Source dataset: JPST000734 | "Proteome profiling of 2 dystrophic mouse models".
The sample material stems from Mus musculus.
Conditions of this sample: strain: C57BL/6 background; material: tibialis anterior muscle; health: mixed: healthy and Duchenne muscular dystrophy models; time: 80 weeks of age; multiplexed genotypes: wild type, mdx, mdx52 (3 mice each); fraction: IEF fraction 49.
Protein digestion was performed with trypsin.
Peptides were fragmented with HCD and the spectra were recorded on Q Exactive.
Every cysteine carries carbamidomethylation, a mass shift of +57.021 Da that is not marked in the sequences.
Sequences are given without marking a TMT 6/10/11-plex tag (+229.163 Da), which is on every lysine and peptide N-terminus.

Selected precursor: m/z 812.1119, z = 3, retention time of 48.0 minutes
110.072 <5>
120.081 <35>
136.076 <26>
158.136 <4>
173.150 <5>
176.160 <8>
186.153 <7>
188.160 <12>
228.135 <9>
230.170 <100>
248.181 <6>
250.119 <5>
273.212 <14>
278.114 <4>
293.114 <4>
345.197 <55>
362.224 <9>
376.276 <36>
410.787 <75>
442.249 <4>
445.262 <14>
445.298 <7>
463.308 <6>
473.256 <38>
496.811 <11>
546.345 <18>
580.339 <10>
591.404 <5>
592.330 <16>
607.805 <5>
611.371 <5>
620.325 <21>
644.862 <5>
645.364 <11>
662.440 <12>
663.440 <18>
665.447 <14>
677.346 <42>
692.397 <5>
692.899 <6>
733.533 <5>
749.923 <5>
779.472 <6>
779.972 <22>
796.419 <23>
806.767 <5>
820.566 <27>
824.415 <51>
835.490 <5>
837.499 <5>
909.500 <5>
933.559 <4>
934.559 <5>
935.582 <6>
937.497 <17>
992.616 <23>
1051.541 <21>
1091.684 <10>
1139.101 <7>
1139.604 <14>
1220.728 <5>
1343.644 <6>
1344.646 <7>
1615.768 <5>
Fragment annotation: 376.276 [y1 +K] | 733.533 [y2 +K] | 820.566 [y3 +S] | 410.787 [y3^2] | 992.616 [y5 +GD] | 496.811 [y5^2] | 1091.684 [y6 +V] | 546.345 [y6^2] | 1220.728 [y7 +E] | 692.397 [y8^2 +Y] | 345.197 [b1 +D] | 473.256 [b2 +Q] | 620.325 [b3 +F] | 677.346 [b4 +G] | 824.415 [b5 +F] | 937.497 [b6 +I] | 1051.541 [b7 +N] | 1343.644 [b9 +YE] | 445.262 [a2] | 592.330 [a3] | 796.419 [a5] | 909.500 [a6] | 228.135 [IN internal] | 250.119 [NY-CO internal] | 278.114 [NY internal] | 293.114 [YE internal] | 445.298 [SK internal] | 120.081 [imm F] | 136.076 [imm Y] | 230.170 [tag ion] | 692.899 [y8^2 isotope] | 1344.646 [b9 isotope]
Peptide: DQFGFINYEVGDSKK [very high, 99%]
Formula: C103[13C]12H175N22[15N]3O32
Theoretical neutral mass: 2433.3149 Da
Precursor error: -0.4 ppm
Matched intensity: 74%
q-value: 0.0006
Species: Mus musculus
Precursor neutral mass: 2433.314 Da